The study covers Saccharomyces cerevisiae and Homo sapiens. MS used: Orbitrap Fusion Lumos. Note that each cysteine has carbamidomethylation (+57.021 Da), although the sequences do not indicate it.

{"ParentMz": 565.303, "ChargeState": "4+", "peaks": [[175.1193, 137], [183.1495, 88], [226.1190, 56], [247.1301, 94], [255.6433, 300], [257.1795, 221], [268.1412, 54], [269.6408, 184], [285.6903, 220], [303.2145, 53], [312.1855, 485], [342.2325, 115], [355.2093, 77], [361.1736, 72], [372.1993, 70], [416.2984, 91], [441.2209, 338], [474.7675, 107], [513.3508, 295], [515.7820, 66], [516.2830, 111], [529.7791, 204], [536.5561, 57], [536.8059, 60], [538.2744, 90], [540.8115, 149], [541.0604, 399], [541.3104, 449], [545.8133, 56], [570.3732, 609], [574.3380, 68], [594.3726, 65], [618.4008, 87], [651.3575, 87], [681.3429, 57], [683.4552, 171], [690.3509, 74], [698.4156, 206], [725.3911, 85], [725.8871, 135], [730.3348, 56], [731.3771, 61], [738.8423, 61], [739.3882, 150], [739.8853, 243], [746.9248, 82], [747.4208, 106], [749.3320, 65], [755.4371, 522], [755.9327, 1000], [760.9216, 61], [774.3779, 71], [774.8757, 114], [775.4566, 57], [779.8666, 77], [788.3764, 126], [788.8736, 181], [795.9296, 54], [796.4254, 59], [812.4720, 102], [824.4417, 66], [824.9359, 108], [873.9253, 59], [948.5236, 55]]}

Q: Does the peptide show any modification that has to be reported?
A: Yes, the peptide bears phosphorylation on S4.

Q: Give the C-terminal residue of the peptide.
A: R, arginine.

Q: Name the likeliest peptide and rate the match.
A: RSQS(+79.97)PINCIRPSVLGPLKR (confidence 95%)

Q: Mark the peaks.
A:
mz,ion
175.1193,y1
257.1795,y4^2+
269.6408,b5-H3PO4^2+
285.6903,y5^2+
303.2145,y2
342.2325,y6^2+
372.1993,b3
416.2984,y3
441.2209,b4-H3PO4
513.3508,y4
538.2744,b5-H3PO4
540.8115,parent-H3PO4^4+
570.3732,y5
618.4008,y11^2+
651.3575,b6-H3PO4
683.4552,y6
698.4156,y12^2+
730.3348,b12-NH3^2+
738.8423,b12^2+
739.3882,b13-H3PO4^2+
739.8853,b13-H3PO4^2+ M+1
746.9248,y13-NH3^2+
747.4208,y13-NH3^2+ M+1
749.3320,b6
755.4371,y13^2+
779.8666,b13-NH3^2+
788.3764,b13^2+
788.8736,b13^2+ M+1
795.9296,b14-H3PO4^2+
796.4254,b14-H3PO4^2+ M+1
824.4417,b15-H3PO4^2+
824.9359,b15-H3PO4^2+ M+1